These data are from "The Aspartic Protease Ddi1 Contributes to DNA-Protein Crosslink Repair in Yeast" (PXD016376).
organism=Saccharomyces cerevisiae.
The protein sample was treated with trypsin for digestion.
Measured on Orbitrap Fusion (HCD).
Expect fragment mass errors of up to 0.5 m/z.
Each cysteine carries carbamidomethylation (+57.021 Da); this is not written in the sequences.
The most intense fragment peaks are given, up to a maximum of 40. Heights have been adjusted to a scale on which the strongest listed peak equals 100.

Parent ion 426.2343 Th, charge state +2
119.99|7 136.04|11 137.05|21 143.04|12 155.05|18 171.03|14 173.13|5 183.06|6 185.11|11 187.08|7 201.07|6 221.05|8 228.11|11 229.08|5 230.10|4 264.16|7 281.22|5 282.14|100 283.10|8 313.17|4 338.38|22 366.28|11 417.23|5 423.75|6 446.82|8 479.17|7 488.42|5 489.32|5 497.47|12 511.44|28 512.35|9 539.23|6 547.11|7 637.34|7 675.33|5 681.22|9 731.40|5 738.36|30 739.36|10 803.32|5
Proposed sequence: IGGLNDPR(+10) [almost certain, 99%]
Modifications: a heavy SILAC label on R8 | Monoisotopic mass: 850.4536 Da | Precursor mass error: +0.5 ppm | Intensity explained: 44% | Bonds covered: 5 of 7 | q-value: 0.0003 | Protein: DNA-directed RNA polymerase II subunit RPB1 (RPO21, P04050) | Taxon: Saccharomyces cerevisiae | Precursor neutral mass: 850.454 Da | Order not shown by the fragments: L4-D6
Ion assignments: [(143.04, "a2+"), (171.03, "b2+"), (185.11, "y1+"), (228.11, "b3+"), (264.16, "y2-H2O+"), (282.14, "y2+"), (417.23, "parent-H2O++"), (681.22, "y6+"), (738.36, "y7+"), (739.36, "y7+ isotope")]